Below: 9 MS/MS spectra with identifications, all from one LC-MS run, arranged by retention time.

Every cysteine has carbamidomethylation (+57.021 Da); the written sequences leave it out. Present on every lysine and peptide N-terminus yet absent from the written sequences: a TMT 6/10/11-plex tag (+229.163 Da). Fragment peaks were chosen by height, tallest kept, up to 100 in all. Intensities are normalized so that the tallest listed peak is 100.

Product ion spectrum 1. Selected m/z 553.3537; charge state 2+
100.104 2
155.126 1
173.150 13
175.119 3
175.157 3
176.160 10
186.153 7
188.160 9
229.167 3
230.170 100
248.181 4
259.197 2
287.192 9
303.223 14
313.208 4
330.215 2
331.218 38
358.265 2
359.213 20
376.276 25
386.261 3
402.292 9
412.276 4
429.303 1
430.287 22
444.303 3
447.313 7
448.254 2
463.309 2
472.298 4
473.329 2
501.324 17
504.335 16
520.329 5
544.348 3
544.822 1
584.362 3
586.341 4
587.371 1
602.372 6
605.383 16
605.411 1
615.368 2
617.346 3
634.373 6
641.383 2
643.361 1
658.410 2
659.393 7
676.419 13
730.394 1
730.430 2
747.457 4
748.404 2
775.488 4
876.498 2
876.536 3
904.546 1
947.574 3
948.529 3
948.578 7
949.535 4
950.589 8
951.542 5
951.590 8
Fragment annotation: 376.276 -> y1 +K, 447.313 -> y2 +A, 504.335 -> y3 +G, 605.383 -> y4 +T, 676.419 -> y5 +A, 775.488 -> y6 +V, 331.218 -> b1 +T, 430.287 -> b2 +V, 501.324 -> b3 +A, 602.372 -> b4 +T, 659.393 -> b5 +G, 730.430 -> b6 +A, 358.265 -> y1-H2O, 429.303 -> y2-H2O, 587.371 -> y4-H2O, 658.410 -> y5-H2O, 412.276 -> b2-H2O, 584.362 -> b4-H2O, 641.383 -> b5-H2O, 303.223 -> a1, 402.292 -> a2, 473.329 -> a3, 544.348 -> precursor-H2O++, 230.170 -> cleaved tag
Candidate sequences:
1) TVATGAK, probability 99%

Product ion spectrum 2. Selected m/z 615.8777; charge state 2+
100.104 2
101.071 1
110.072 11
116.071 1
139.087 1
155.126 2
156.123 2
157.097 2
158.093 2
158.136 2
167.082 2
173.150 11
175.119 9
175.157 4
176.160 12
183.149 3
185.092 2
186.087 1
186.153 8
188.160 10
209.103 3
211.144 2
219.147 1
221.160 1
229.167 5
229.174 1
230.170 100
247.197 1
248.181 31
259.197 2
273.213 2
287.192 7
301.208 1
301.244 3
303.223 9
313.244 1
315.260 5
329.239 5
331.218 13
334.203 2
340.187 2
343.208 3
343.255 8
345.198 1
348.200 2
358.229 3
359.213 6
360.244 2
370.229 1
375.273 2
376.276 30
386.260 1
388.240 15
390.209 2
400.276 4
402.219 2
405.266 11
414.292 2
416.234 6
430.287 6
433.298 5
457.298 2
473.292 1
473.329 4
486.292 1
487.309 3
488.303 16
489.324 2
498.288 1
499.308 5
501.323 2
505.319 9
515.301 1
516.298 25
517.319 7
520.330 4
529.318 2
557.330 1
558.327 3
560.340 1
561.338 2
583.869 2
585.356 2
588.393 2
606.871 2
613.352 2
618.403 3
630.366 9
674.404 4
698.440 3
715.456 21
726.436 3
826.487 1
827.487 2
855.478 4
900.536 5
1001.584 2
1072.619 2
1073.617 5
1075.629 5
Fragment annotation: 376.276 -> y1 +K, 505.319 -> y2 +E, 618.403 -> y3 +L, 715.456 -> y4 +P, 358.229 -> y4++, 900.536 -> y6 +GQ, 331.218 -> b1 +T, 388.240 -> b2 +G, 516.298 -> b3 +Q, 613.352 -> b4 +P, 726.436 -> b5 +L, 855.478 -> b6 +E, 487.309 -> y2-H2O, 826.487 -> y5-NH3, 370.229 -> b2-H2O, 498.288 -> b3-H2O, 303.223 -> a1, 360.244 -> a2, 488.303 -> a3, 585.356 -> a4, 698.440 -> a5, 827.487 -> a6, 606.871 -> precursor-H2O++, 340.187 -> int PLE, 101.071 -> imm(Q), 230.170 -> cleaved tag
Candidate sequences:
1) TGQPLEK, probability 99%

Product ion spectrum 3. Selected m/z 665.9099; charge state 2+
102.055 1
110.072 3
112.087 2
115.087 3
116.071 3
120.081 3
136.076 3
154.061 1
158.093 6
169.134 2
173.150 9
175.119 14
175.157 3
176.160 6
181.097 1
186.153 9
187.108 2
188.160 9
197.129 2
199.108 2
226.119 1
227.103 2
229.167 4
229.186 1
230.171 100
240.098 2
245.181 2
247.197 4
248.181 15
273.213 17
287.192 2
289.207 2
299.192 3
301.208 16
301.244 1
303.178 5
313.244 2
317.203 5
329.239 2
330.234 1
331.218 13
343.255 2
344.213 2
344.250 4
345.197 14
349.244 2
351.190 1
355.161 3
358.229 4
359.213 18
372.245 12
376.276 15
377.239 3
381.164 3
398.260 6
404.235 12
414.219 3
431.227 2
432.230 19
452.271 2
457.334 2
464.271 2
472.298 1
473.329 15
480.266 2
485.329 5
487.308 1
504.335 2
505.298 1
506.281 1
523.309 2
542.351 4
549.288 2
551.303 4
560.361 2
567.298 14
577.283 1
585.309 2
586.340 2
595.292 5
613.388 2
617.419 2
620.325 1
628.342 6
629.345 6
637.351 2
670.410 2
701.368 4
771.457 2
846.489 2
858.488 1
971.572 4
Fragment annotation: 376.276 -> y1 +K, 473.329 -> y2 +P, 560.361 -> y3 +S, 846.489 -> y7, 301.208 -> b1 +A, 372.245 -> b2 +A, 485.329 -> b3 +L, 542.351 -> b4 +G, 613.388 -> b5 +A, 670.410 -> b6 +G, 771.457 -> b7 +T, 858.488 -> b8 +S, 273.213 -> a1, 344.250 -> a2, 457.334 -> a3, 230.171 -> cleaved tag
Candidate sequences:
1) AALGAGTSPK, probability 99%

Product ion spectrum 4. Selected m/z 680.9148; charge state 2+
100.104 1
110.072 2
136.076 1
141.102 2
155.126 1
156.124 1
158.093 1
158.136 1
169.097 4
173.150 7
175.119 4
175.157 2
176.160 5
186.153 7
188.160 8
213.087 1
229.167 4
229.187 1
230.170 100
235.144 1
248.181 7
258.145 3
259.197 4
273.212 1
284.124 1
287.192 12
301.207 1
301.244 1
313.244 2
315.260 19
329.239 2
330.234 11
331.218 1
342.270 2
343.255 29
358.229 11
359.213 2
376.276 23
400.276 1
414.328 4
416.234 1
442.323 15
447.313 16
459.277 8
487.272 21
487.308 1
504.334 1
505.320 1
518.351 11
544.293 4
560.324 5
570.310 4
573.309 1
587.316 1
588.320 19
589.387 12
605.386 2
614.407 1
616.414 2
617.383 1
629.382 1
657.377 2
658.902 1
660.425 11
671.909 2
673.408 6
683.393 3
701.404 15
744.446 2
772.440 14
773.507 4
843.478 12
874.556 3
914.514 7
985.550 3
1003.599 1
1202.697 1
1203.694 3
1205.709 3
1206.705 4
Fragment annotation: 376.276 -> y1 +K, 447.313 -> y2 +A, 518.351 -> y3 +A, 589.387 -> y4 +A, 660.425 -> y5 +A, 773.507 -> y6 +L, 874.556 -> y7 +T, 1003.599 -> y8 +E, 287.192 -> b1 +G, 358.229 -> b2 +A, 487.272 -> b3 +E, 588.320 -> b4 +T, 701.404 -> b5 +L, 772.440 -> b6 +A, 843.478 -> b7 +A, 914.514 -> b8 +A, 985.550 -> b9 +A, 570.310 -> b4-H2O, 683.393 -> b5-H2O, 259.197 -> a1, 330.234 -> a2, 459.277 -> a3, 560.324 -> a4, 673.408 -> a5, 744.446 -> a6, 671.909 -> precursor-H2O++, 230.170 -> cleaved tag
Candidate sequences:
1) GAETLAAAAK, probability 99%

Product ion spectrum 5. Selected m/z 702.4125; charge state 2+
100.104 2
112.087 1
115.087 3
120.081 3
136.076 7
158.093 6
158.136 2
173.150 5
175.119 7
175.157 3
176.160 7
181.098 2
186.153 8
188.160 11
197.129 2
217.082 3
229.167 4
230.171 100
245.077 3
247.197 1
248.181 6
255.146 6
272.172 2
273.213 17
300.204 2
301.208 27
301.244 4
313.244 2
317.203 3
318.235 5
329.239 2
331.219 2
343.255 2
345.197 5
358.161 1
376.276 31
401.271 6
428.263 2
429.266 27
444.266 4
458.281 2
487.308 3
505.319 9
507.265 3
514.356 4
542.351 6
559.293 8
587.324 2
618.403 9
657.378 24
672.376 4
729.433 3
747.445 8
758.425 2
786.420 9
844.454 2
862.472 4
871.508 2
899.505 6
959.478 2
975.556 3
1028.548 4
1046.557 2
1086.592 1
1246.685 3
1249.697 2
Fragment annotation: 376.276 -> y1 +K, 505.319 -> y2 +E, 618.403 -> y3 +L, 747.445 -> y4 +E, 862.472 -> y5 +D, 975.556 -> y6 +I, 301.208 -> b1 +A, 429.266 -> b2 +Q, 542.351 -> b3 +I, 657.378 -> b4 +D, 786.420 -> b5 +E, 899.505 -> b6 +L, 1028.548 -> b7 +E, 487.308 -> y2-H2O, 729.433 -> y4-H2O, 844.454 -> y5-H2O, 1086.592 -> y7-NH3, 273.213 -> a1, 401.271 -> a2, 514.356 -> a3, 758.425 -> a5, 871.508 -> a6, 217.082 -> int DE-CO, 245.077 -> int DE, 358.161 -> int IDE, 230.171 -> cleaved tag
Candidate sequences:
1) AQIDELEK, probability 99%

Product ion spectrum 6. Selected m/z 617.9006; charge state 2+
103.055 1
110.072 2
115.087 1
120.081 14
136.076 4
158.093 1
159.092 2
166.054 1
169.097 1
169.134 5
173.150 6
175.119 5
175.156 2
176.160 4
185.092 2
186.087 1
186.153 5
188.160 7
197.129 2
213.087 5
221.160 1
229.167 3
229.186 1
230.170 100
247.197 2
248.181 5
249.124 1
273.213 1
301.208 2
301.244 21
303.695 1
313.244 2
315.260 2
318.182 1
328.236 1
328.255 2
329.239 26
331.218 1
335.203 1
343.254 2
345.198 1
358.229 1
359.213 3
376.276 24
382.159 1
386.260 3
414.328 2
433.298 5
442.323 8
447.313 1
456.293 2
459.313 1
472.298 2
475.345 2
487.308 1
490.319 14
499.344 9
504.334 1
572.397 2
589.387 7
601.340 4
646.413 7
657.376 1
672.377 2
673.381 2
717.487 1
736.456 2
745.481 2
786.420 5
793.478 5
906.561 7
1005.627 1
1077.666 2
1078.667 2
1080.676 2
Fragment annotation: 376.276 -> y1 +K, 433.298 -> y2 +G, 490.319 -> y3 +G, 589.387 -> y4 +V, 736.456 -> y5 +F, 793.478 -> y6 +G, 906.561 -> y7 +L, 329.239 -> b1 +V, 442.323 -> b2 +L, 499.344 -> b3 +G, 646.413 -> b4 +F, 745.481 -> b5 +V, 301.244 -> a1, 414.328 -> a2, 717.487 -> a5, 318.182 -> int LGF, 120.081 -> imm(F), 230.170 -> cleaved tag
Candidate sequences:
1) VLGFVGGK, probability 99%

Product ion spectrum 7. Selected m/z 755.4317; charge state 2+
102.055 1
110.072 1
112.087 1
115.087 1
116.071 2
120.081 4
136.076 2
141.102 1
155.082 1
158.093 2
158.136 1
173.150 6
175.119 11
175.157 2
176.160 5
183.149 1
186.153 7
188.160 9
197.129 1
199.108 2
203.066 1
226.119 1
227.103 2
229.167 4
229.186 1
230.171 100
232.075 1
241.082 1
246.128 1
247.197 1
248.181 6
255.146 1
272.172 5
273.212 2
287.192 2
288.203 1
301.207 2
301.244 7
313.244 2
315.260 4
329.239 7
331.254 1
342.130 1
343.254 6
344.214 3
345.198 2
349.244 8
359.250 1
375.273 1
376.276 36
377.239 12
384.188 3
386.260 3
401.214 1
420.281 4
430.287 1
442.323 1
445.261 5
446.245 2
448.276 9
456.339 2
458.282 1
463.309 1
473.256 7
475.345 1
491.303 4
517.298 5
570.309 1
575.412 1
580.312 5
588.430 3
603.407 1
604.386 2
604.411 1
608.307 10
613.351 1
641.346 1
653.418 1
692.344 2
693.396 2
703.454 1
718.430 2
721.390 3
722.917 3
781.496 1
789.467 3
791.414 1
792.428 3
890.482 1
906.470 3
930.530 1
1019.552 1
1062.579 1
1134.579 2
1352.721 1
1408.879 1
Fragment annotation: 376.276 -> y1 +K, 491.303 -> y2 +D, 604.386 -> y3 +L, 718.430 -> y4 +N, 789.467 -> y5 +A, 1062.579 -> y7 +CI, 377.239 -> b1 +F, 448.276 -> b2 +A, 608.307 -> b3 +C, 721.390 -> b4 +I, 792.428 -> b5 +A, 906.470 -> b6 +N, 1019.552 -> b7 +L, 1134.579 -> b8 +D, 359.250 -> y1-NH3, 349.244 -> a1, 420.281 -> a2, 580.312 -> a3, 693.396 -> a4, 120.081 -> imm(F), 230.171 -> cleaved tag
Candidate sequences:
1) FACIANLDK, probability 99%

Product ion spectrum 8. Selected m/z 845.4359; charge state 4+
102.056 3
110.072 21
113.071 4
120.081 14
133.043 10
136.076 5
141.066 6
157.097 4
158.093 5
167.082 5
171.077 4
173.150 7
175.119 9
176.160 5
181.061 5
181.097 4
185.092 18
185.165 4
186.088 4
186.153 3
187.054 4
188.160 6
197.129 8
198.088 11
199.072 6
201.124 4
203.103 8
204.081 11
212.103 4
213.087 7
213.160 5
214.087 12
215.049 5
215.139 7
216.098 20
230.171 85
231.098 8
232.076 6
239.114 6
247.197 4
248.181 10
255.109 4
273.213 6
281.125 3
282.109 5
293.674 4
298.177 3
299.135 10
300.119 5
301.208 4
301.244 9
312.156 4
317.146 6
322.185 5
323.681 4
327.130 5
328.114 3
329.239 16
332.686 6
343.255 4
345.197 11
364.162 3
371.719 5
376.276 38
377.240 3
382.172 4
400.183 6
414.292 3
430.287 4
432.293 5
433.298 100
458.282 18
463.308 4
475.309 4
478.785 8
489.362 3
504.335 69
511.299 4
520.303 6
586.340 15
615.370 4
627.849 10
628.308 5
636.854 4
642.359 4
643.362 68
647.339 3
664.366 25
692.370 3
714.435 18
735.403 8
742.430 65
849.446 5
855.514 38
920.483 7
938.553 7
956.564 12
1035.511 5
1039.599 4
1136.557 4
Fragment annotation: 376.276 -> y1 +K, 433.298 -> y2 +G, 504.335 -> y3 +A, 664.366 -> y4 +C, 332.686 -> y4++, 735.403 -> y5 +A, 849.446 -> y6 +N, 920.483 -> y7 +A, 1035.511 -> y8 +D, 1136.557 -> y9 +T, 329.239 -> b1 +V, 458.282 -> b2 +E, 586.340 -> b3 +Q, 643.362 -> b4 +G, 742.430 -> b5 +V, 855.514 -> b6 +I, 956.564 -> b7 +T, 647.339 -> y4-NH3, 628.308 -> y10-H2O++, 938.553 -> b7-H2O, 1039.599 -> b8-H2O, 301.244 -> a1, 430.287 -> a2, 615.370 -> a4, 714.435 -> a5, 157.097 -> int GV, 158.093 -> int QG-CO, 185.092 -> int TT-H2O, 185.165 -> int VI-CO, 186.088 -> int QG, 197.129 -> int IT-H2O, 198.088 -> int TN-H2O, 203.103 -> int TT, 204.081 -> int AC-CO, 213.087 -> int TE-H2O, 213.160 -> int VI, 215.139 -> int IT, 216.098 -> int TN, 231.098 -> int TE, 232.076 -> int AC, 239.114 -> int TH, 299.135 -> int TTN-H2O, 317.146 -> int TTN, 102.056 -> imm(E), 110.072 -> imm(H), 120.081 -> imm(F), 133.043 -> imm(C(cam)), 230.171 -> cleaved tag
Candidate sequences:
1) VEQGVITTNTEVIFM[Oxidation]PTHTDANACAGK, probability 99%

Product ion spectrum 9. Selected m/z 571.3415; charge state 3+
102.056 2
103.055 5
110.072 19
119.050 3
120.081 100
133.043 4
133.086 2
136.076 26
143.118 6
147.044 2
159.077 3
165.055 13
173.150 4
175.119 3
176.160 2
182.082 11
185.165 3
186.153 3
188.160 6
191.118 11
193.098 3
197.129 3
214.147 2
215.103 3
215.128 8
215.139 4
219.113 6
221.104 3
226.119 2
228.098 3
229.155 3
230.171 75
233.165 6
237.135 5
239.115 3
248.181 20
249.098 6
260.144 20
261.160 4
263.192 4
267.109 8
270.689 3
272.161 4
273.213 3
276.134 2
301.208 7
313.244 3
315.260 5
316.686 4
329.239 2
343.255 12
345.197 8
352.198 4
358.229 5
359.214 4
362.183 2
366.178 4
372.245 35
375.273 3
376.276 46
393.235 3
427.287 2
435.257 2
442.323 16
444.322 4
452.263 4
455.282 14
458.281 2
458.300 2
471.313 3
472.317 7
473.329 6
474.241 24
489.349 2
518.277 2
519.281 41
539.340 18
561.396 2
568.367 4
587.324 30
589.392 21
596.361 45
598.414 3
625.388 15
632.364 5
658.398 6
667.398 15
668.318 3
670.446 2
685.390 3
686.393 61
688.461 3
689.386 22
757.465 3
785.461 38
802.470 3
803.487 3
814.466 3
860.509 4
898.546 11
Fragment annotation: 376.276 -> y1 +K, 539.340 -> y2 +Y, 596.361 -> y3 +G, 667.398 -> y4 +A, 814.466 -> y5 +F, 359.214 -> b1 +E, 474.241 -> b2 +D, 587.324 -> b3 +L, 686.393 -> b4 +V, 785.461 -> b5 +V, 898.546 -> b6 +I, 658.398 -> a4, 757.465 -> a5, 191.118 -> int FA-CO, 219.113 -> int FA, 233.165 -> int IF-CO, 261.160 -> int IF, 276.134 -> int FAG, 102.056 -> imm(E), 120.081 -> imm(F), 136.076 -> imm(Y), 230.171 -> cleaved tag
Candidate sequences:
1) EDLVVIFAGYK, probability 99%

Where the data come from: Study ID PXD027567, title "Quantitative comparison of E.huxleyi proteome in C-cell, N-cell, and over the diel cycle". Source species: Emiliania huxleyi. Proteolysis: trypsin. MS2 spectra: HCD, acquired on Q Exactive HF.